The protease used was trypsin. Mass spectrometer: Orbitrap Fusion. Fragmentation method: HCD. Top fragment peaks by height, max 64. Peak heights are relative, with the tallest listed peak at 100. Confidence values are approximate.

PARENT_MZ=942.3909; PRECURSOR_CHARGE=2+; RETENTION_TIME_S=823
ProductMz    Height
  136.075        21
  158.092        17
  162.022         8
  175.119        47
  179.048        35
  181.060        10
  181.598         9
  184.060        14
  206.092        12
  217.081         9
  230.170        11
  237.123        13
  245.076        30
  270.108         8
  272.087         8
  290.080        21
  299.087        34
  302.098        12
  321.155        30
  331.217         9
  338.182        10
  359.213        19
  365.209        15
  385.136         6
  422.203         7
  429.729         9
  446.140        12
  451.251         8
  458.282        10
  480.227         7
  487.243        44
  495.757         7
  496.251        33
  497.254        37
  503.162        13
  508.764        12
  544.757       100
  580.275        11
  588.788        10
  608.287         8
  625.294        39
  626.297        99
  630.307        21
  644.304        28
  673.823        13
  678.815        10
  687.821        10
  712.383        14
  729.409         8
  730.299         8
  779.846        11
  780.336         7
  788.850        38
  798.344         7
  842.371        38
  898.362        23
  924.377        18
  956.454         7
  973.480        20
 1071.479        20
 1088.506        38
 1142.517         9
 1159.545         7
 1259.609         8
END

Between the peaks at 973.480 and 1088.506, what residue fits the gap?
Gap of 115.026 observed, consistent with residue mass 115.027 for aspartate (D).

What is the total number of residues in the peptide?
14 amino acid residues.

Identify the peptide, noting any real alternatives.
1. [TMT6plex]-EVRDEDDAQSSDEC[Carbamidomethyl] (0.99)

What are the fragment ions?
- y1, 179.05
- cleaved tag, 230.17
- y2-H2O, 290.08
- int DDA, 302.10
- a1, 331.22
- b1, 359.21
- b2, 458.28
- b7++, 544.76
- b8++, 580.28
- b9++, 644.30
- b10-H2O++, 678.82
- b10++, 687.82
- b4-NH3, 712.38
- b4, 729.41
- b12-H2O++, 779.85
- b12-NH3++, 780.34
- b12++, 788.85
- b6-NH3, 956.45
- b6, 973.48
- b7-NH3, 1071.48
- b7, 1088.51
- b8-NH3, 1142.52
- b8, 1159.55

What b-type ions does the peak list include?
b1, b2, b4, b6, b7, b8, b9, b10 and b12.

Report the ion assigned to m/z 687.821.
Peak at m/z 687.821, assigned b10++: the first 10 residues (EVRDEDDAQS), charge 2+.